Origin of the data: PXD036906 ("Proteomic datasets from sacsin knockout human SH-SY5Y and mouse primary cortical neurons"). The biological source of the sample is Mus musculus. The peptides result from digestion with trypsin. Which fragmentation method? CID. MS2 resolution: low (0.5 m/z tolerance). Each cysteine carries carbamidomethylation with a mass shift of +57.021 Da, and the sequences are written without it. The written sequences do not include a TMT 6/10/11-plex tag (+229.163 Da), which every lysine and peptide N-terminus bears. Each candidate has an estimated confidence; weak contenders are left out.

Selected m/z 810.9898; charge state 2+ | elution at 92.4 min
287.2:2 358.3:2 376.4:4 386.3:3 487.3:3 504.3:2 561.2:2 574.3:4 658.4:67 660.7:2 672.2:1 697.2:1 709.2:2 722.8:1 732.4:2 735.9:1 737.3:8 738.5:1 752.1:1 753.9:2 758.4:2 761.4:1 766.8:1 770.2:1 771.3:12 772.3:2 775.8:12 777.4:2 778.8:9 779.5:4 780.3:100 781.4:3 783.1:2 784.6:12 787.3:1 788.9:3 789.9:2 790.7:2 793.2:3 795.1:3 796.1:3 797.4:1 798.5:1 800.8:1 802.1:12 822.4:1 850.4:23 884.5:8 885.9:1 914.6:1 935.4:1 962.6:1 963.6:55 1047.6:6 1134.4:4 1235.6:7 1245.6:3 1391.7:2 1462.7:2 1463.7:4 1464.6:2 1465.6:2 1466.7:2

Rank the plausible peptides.
GVTSYLLPGQK [high]

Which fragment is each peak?
y4 at 658.4; b7 at 963.6; b6 at 850.4; y5 at 771.3; p-H2O++ at 802.1; b5 at 737.3; y6 at 884.5; y9 at 1235.6; y7 at 1047.6; y1 at 376.4; b4 at 574.3; b10 at 1245.6; y3 at 561.2; b1 at 287.2; y5 isotope at 772.3; y2 at 504.3

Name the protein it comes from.
Constitutive coactivator of peroxisome proliferator-activated receptor gamma (Fam120b, Q6RI63), residues 300 to 310.

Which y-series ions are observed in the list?
y1, y2, y3, y4, y5, y6, y7 and y9.

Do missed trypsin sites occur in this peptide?
The peptide contains none.

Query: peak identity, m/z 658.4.
At m/z 658.4: y4, corresponding to the last 4 residues (PGQK), charge 1+.